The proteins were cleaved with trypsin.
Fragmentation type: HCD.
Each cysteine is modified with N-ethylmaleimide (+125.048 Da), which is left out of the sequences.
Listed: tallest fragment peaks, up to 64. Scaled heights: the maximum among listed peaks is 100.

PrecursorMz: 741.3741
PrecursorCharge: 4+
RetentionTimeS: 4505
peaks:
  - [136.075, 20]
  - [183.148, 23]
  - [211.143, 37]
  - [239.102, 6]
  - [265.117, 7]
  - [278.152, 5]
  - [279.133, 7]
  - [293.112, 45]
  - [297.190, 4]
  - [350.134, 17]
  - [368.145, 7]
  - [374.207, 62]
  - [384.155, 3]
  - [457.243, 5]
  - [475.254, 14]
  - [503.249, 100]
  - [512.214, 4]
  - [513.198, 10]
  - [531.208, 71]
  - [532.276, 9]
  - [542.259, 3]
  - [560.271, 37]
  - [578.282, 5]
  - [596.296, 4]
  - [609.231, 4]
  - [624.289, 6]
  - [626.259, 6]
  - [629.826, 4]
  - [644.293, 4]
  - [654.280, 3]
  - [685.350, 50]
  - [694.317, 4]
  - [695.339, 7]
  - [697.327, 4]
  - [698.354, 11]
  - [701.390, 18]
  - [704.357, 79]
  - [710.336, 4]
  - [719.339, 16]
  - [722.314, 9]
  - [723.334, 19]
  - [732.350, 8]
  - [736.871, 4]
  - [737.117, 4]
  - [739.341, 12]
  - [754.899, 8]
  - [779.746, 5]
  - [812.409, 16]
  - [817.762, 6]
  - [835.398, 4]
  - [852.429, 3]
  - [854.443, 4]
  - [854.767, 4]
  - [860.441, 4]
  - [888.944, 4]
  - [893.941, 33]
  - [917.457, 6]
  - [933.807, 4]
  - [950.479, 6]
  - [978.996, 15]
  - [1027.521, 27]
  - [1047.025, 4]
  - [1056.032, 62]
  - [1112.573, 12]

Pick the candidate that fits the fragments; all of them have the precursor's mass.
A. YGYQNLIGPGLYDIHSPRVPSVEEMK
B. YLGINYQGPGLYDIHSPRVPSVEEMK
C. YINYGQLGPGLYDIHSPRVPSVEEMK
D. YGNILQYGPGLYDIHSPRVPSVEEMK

A, YGYQNLIGPGLYDIHSPRVPSVEEMK.

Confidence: firm, 99%
What each peak is: 278.152 y(2) | 629.826 y(11)^2 | 698.354 y(12)^2 | 754.899 y(13)^2 | 812.409 y(14)^2 | 893.941 y(15)^2 | 596.296 y(15)^3 | 950.479 y(16)^2 | 978.996 y(17)^2 | 1027.521 y(18)^2 | 685.350 y(18)^3 | 1056.032 y(19)^2 | 704.357 y(19)^3 | 1112.573 y(20)^2 | 779.746 y(21)^3 | 817.762 y(22)^3 | 860.441 y(23)^3 | 933.807 y(25)^3 | 384.155 b(3) | 512.214 b(4) | 626.259 b(5) | 739.341 b(6) | 852.429 b(7) | 1047.025 y(19)-H2O^2 | 609.231 b(5)-NH3 | 722.314 b(6)-NH3 | 835.398 b(7)-NH3 | 736.871 parent-H2O^4 | 737.117 parent-NH3^4 | 136.075 Imm-Y